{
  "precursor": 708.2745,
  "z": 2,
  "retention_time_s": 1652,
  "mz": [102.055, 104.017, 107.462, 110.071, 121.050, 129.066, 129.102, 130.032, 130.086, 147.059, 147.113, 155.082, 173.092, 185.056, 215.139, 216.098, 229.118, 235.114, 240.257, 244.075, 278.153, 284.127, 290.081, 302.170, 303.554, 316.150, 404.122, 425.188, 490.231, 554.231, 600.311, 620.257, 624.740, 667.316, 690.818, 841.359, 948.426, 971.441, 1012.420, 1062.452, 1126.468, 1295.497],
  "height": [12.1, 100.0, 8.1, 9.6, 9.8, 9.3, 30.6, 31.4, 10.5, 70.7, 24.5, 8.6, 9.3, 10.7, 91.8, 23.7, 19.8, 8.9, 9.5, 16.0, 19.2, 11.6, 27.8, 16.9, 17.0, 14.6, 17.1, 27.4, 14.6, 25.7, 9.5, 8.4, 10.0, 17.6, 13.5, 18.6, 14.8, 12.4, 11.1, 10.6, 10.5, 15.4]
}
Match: C[+71.0371]DNGNC[+71.0371]IEM[+15.9949]MK (good, 90%); C[+71.0371]DNGNC[+71.0371]IEMM[+15.9949]K (speculative, 5%)
Calculated mass: 1414.5349 Da; Precursor mass error: -0.3 ppm; Matched intensity: 41%; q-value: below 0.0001; Protein match: Low-density lipoprotein receptor-related protein 2 (LRP2, F1N6H1); Stretches of unproven order: C1-D2, G4-N5
Assigned peaks (first sequence): imm E 102.055; y1-H2O 129.102; y1-NH3 130.086; a1 147.059; y1 147.113; y2 278.153; b2 290.081; b3 404.122; y3 425.188; y4-CH4SO 490.231; y4 554.231; y5 667.316; y6 841.359; y8-CH4SO 948.426; y8 1012.420; y9 1126.468

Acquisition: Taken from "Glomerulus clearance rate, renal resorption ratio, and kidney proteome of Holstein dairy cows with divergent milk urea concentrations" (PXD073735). Organism of origin: Bos taurus. Recorded for this sample: strain: German Holstein; material: kidney cortex and medulla; medium: total mixed ration, 15% crude protein. The digest was prepared with trypsin. For these measurements the instrument was Q Exactive HF.